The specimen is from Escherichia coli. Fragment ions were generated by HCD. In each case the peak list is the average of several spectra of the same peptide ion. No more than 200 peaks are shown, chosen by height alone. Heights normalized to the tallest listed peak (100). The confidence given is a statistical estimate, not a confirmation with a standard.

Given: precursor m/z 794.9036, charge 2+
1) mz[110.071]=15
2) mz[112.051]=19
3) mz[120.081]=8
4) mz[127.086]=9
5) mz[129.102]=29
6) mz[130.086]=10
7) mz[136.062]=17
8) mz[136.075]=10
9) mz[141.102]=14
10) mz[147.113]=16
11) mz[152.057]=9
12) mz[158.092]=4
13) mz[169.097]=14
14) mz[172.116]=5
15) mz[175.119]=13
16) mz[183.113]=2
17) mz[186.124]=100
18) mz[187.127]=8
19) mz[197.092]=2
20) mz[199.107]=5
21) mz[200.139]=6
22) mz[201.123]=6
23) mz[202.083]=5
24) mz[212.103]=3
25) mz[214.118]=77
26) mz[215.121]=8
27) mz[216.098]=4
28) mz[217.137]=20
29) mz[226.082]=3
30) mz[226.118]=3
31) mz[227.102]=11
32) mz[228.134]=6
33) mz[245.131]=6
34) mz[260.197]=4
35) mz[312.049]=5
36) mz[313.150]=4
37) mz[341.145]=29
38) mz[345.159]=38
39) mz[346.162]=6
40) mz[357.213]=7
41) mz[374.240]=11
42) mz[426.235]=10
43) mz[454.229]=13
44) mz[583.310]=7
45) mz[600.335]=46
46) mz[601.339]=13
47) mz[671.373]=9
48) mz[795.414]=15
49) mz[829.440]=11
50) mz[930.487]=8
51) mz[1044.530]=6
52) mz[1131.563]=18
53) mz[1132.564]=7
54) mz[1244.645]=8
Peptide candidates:
1. NVMISNTGTAPENIK [high, 99%]
Modified residues: none | Elemental formula: C66H113N19O24S | Intensity explained: 79% | Cleavages seen: 11 of 14 | Order not shown by the fragments: N1-V2, G8-T9, P11-E12
Ions assigned: 129.102 is y1-18; 130.086 is y1-17; 141.102 is internal AP-28; 147.113 is y1; 169.097 is internal AP; 183.113 is internal IS-18; 186.124 is a2; 187.127 is a2 M+1; 197.092 is b2-17; 199.107 is internal PE-28; 200.139 is internal NI-28; 201.123 is internal IS; 202.083 is internal SN; 214.118 is b2; 215.121 is b2 M+1; 216.098 is internal NT; 217.137 is internal MI-28; 227.102 is internal PE; 228.134 is internal NI; 245.131 is internal MI; 260.197 is y2; 341.145 is internal PEN; 345.159 is b3; 346.162 is b3 M+1; 357.213 is y3-17; 374.240 is y3; 454.229 is internal PENI; 583.310 is y5-17; 600.335 is y5; 601.339 is y5 M+1; 671.373 is y6; 829.440 is y8; 930.487 is y9; 1044.530 is y10; 1131.563 is y11; 1132.564 is y11 M+1; 1244.645 is y12